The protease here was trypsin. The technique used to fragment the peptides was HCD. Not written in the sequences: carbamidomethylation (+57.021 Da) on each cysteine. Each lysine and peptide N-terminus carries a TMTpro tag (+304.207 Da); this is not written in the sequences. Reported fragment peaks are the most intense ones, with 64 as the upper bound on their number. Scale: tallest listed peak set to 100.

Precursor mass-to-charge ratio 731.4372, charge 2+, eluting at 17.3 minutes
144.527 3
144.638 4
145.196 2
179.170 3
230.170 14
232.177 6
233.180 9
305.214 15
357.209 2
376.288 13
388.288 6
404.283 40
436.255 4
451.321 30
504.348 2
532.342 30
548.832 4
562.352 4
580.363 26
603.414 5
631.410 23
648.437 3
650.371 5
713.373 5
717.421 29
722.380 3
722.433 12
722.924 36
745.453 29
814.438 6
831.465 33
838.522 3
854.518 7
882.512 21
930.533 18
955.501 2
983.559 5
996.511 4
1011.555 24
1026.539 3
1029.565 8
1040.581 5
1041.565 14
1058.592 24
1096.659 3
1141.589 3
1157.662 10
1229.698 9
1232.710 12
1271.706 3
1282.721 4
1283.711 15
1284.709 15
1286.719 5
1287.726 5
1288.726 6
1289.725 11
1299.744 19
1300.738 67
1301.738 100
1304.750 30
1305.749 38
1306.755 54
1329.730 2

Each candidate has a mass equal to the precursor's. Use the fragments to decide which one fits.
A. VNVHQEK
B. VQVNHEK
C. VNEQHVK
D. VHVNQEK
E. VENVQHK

B = VQVNHEK.

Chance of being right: 99%
Peaks accounted for: 451.321 is y1+, 580.363 is y2+, 717.421 is y3+, 831.465 is y4+, 930.533 is y5+, 1058.592 is y6+, 404.283 is b1+, 532.342 is b2+, 631.410 is b3+, 745.453 is b4+, 882.512 is b5+, 1011.555 is b6+, 562.352 is y2-H2O+, 814.438 is y4-NH3+, 1040.581 is y6-H2O+, 1041.565 is y6-NH3+, 376.288 is a1+, 504.348 is a2+, 603.414 is a3+, 854.518 is a5+, 983.559 is a6+, 722.433 is p-H2O++, 722.924 is p-NH3++, 305.214 is tag ion